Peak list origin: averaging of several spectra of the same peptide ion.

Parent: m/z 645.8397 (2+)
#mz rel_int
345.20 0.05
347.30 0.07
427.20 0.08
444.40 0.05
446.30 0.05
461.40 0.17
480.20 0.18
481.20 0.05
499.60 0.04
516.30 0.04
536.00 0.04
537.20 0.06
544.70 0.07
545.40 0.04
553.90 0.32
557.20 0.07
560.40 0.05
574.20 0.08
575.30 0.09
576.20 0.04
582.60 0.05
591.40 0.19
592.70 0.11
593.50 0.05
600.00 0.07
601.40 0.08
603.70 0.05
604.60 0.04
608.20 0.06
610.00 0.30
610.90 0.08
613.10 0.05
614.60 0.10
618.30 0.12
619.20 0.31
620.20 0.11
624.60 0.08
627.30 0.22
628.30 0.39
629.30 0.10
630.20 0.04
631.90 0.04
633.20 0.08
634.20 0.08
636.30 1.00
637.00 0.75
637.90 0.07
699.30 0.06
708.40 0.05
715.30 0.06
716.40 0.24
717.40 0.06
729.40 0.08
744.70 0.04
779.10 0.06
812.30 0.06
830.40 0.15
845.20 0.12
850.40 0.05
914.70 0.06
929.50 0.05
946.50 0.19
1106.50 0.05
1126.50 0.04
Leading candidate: ALC[Carbamidomethyl]TEAALNSIK
Confidence in the match: very high
Also possible: none in contention
Modifications: carbamidomethylation on C3; Monoisotopic mass: 1289.6649 Da; Cleavages seen: 7 of 11; From protein: ATPase histone chaperone abo1 (abo1, O14114); Taxon: Schizosaccharomyces pombe; Order taken from the database: A1-L2, S10-K12
Explained peaks:
- b3, 345.20
- y3, 347.30
- b4, 446.30
- y4, 461.40
- y10^2, 553.90
- y5, 574.20
- b5, 575.30
- b5 iso1, 576.20
- y11-18^2, 601.40
- a6, 618.30
- y6-18, 627.30
- b6-18 or y6-17, 628.30
- prec-18^2, 637.00
- y7, 716.40
- b8-18, 812.30
- b8, 830.40
- y9-17, 929.50
- y9, 946.50
- y10, 1106.50
- b11-18, 1126.50

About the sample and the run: Sampled organism(s): Schizosaccharomyces pombe. How were the ions fragmented? By CID. MS2 resolution: low (0.5 m/z tolerance).